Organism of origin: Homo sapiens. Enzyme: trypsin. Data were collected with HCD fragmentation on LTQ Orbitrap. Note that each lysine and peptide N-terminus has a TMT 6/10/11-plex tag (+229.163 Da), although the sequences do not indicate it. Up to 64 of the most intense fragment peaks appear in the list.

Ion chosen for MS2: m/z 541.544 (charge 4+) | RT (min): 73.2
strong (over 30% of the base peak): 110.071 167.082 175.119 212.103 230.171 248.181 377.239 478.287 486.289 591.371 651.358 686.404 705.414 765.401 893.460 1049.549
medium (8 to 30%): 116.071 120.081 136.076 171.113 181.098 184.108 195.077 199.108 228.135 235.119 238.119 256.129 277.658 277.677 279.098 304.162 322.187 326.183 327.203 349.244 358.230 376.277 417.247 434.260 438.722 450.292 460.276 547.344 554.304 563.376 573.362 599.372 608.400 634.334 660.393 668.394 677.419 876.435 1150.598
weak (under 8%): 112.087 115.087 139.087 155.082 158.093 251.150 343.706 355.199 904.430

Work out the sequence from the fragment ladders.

The neutral mass calculated from the precursor m/z 541.544 and charge 4+ is 2162.147 Da.

y ions read from the C-terminal end; the starting point is water plus a proton (19.018):
y1 175.119: +156.101 = R
y2 304.162: +129.043 = E
y3 417.247: +113.085 = L/I
y4 554.304: +137.057 = H
y5 651.358: +97.054 = P
y6 765.401: +114.043 = N
y7 893.460: +128.059 = Q
y? 1049.549: +156.089 = a gap consistent with R, or G + V
y? 1150.598: +101.049 = T
Between the last y ion and the whole peptide (MH+): 1012.56 = residues not identified by this step

Series: b; read from: N-terminus; start: a proton (1.007):
b1 377.239: +376.232 = F with the terminal +229.16
b2 478.287: +101.048 = T
b3 591.371: +113.084 = L/I
b4 705.414: +114.043 = N

Across the two ladders, b 705.414 to the complement of y 1150.598: 308.15 = residues not identified by this step

Partial sequence: FTLN[gap 308.15]T[gap 156.089]QNPHLER. Any L could be I.

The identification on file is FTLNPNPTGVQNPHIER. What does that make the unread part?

The gap of 308.15 is PNP, calculated 308.148.
The gap of 156.089 is GV, calculated 156.090.
The peptide's calculated mass is 2162.144 Da.

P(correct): 99%
Peak annotations:
| m/z | ion |
|---|---|
| 110.071 | imm(H) |
| 112.087 | imm(R-NH3) |
| 120.081 | imm(F) |
| 158.093 | y1-NH3 |
| 171.113 | PT-CO internal |
| 175.119 | y1 |
| 181.098 | PT-H2O internal |
| 184.108 | NP-CO internal |
| 199.108 | PT internal |
| 212.103 | NP internal |
| 228.135 | LN internal |
| 230.171 | tag ion |
| 235.119 | PH internal |
| 238.119 | PTG-H2O internal |
| 251.150 | HI internal |
| 256.129 | PTG internal |
| 277.658 | y4++ |
| 304.162 | y2 |
| 326.183 | y5++ |
| 349.244 | a1 |
| 355.199 | PTGV internal |
| 377.239 | b1 |
| 417.247 | y3 |
| 438.722 | y7-NH3++ |
| 450.292 | a2 |
| 460.276 | b2-H2O |
| 478.287 | b2 |
| 554.304 | y4 |
| 563.376 | a3 |
| 573.362 | b3-H2O |
| 591.371 | b3 |
| 634.334 | y5-NH3 |
| 651.358 | y5 |
| 677.419 | a4 |
| 705.414 | b4 |
| 765.401 | y6 |
| 876.435 | y7-NH3 |
| 893.460 | y7 |
| 1049.549 | y9 |
| 1150.598 | y10 |